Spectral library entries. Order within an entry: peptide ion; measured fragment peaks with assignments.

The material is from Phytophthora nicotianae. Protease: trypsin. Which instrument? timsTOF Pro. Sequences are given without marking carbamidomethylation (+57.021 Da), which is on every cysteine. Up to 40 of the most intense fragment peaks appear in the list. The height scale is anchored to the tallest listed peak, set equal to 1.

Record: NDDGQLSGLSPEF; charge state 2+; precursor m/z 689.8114
286.0760 | 0.144 / 392.1940 | 1.000 / 416.2490 | 0.210 / 460.1930 | 0.123 / 479.2230 | 0.598 <y4+> /
512.1850 | 0.164 / 530.1870 | 0.438 <b5+> / 532.1950 | 0.119 / 557.2160 | 0.136 / 582.1940 | 0.245 /
591.2120 | 0.136 / 599.2450 | 0.194 / 615.2800 | 0.194 <a6+> / 626.2500 | 0.335 <b6-NH3+> / 643.2710 | 0.591 <b6+> /
649.3180 | 0.198 <y6+> / 667.7840 | 0.126 / 671.2870 | 0.130 / 711.3550 | 0.129 / 712.2910 | 0.369 <b7-H2O+> /
736.3450 | 0.691 <y7+> / 769.3130 | 0.362 <b8-H2O+> / 787.3230 | 0.248 <b8+> / 798.3650 | 0.148 / 837.3820 | 0.137 /
850.4150 | 0.209 / 872.4260 | 0.202 / 878.4510 | 0.174 / 882.4010 | 0.417 <b9-H2O+> / 884.3830 | 0.275 /
889.4980 | 0.192 / 900.4050 | 0.792 <b9+> / 941.4120 | 0.119 / 951.4180 | 0.201 / 961.2170 | 0.174 /
969.4260 | 0.919 <b10-H2O+> / 971.4200 | 0.135 / 987.4490 | 0.550 <b10+> / 1213.5450 | 0.389 <b12+> / 1377.5360 | 0.165
Match confidence: almost certain

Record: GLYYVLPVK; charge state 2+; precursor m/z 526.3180
334.1740 | 0.027 <b3+> / 343.2360 | 0.433 <y3+> / 376.2270 | 0.020 <int. YVL> / 441.7650 | 0.033 / 456.3170 | 0.232 <y4+> /
469.2620 | 0.075 / 473.2780 | 0.023 <int. YVLP> / 489.3040 | 0.022 / 494.7420 | 0.050 / 497.2450 | 0.023 <b4+> /
501.2540 | 0.027 / 543.3100 | 0.021 / 552.2840 | 0.023 / 555.3890 | 0.563 <y5+> / 555.5440 | 0.019 /
559.3210 | 0.020 / 568.3070 | 0.025 / 597.3090 | 0.159 / 617.3360 | 0.046 / 619.3530 | 0.021 /
634.3890 | 0.068 / 673.3260 | 0.028 / 676.3570 | 0.027 / 696.3370 | 0.028 / 718.4520 | 1.000 <y6+> /
732.4450 | 0.028 / 763.4160 | 0.030 / 802.4940 | 0.045 / 806.3960 | 0.022 / 812.3440 | 0.019 /
829.4800 | 0.045 / 838.4070 | 0.021 / 839.5130 | 0.030 / 842.4620 | 0.036 / 844.4950 | 0.034 /
851.5100 | 0.039 / 866.5210 | 0.019 / 881.5150 | 0.945 <y7+> / 889.5030 | 0.077 / 941.5070 | 0.023
Match confidence: almost certain

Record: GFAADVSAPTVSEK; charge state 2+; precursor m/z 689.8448
276.1400 | 0.080 <b3+> / 329.1750 | 0.025 / 347.1860 | 0.028 / 363.1900 | 0.038 <y3+> / 375.1820 | 0.028 /
391.1800 | 0.027 / 444.1950 | 0.048 <b5-H2O+> / 462.2020 | 0.066 <b5+> / 503.2380 | 0.030 / 516.2450 | 0.033 /
533.2690 | 0.040 / 561.2700 | 0.171 <b6+> / 602.2710 | 0.077 / 633.2390 | 0.029 / 648.3050 | 0.029 <b7+> /
660.3570 | 0.446 <y6+> / 681.8440 | 0.060 / 701.3370 | 0.039 <b8-H2O+> / 719.3370 | 0.047 <b8+> / 731.3980 | 0.261 <y7+> /
773.4170 | 0.032 / 791.3470 | 0.076 / 800.4210 | 0.050 <y8-H2O+> / 818.4300 | 1.000 <y8+> / 862.4130 | 0.054 /
902.4660 | 0.028 / 904.4410 | 0.091 / 917.5010 | 0.267 <y9+> / 1003.5070 | 0.046 / 1016.5220 | 0.048 <b11+> /
1032.5250 | 0.575 <y10+> / 1088.5601 | 0.112 / 1103.5620 | 0.301 <y11+> / 1117.5710 | 0.032 / 1119.6310 | 0.031 /
1174.6040 | 0.181 <y12+> / 1306.6420 | 0.039 / 1359.6899 | 0.195 / 1378.6780 | 0.491 / 1380.6920 | 0.179
Match confidence: almost certain